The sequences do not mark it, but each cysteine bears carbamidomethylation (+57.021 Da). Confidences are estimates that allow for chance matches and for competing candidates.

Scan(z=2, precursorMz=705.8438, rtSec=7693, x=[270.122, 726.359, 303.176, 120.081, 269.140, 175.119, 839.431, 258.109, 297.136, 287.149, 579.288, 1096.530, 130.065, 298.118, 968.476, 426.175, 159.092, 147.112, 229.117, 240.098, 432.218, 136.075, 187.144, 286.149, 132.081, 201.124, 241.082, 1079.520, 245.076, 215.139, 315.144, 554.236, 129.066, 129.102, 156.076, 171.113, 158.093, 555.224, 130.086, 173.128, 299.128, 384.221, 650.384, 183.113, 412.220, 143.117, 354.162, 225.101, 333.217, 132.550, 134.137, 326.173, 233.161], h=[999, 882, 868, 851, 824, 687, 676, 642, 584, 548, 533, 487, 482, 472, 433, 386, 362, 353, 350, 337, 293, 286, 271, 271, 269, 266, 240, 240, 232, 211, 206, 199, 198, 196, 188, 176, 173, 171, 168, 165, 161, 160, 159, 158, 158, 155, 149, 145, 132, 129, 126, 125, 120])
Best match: QWQELFFEQR
Estimated probability: 0.99
Not ruled out: -
PTMs: none | Calculated mass: 1409.6728 Da | Error: +0.2 ppm | Matched intensity: 57% | Source protein: Acetolactate synthase (ilvG, B4F1U0) | Residues: 464-473 | Neutral mass: 1409.673 Da | Order not shown by the fragments: Q1-W2
Peak labels: 175.119 y1 +R | 303.176 y2 +Q | 432.218 y3 +E | 579.288 y4 +F | 726.359 y5 +F | 839.431 y6 +L | 968.476 y7 +E | 1096.530 y8 +Q | 315.144 b2 +QW | 158.093 y1-NH3 | 286.149 y2-NH3 | 1079.520 y8-NH3 | 297.136 b2-H2O | 298.118 b2-NH3 | 426.175 b3-NH3 | 554.236 b4-H2O | 555.224 b4-NH3 | 287.149 a2 | 240.098 internal QE-H2O | 258.109 internal QE | 120.081 Imm-F | 159.092 Imm-W

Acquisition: Species in the dataset: Candida albicans and Proteus mirabilis HI4320. Recorded for this sample: strain: HI4320; medium: KBM cell culture medium; treatment: none (unconditioned medium); time: 5 h. Cleavage enzyme: trypsin. The measurements were made on Q Exactive HF.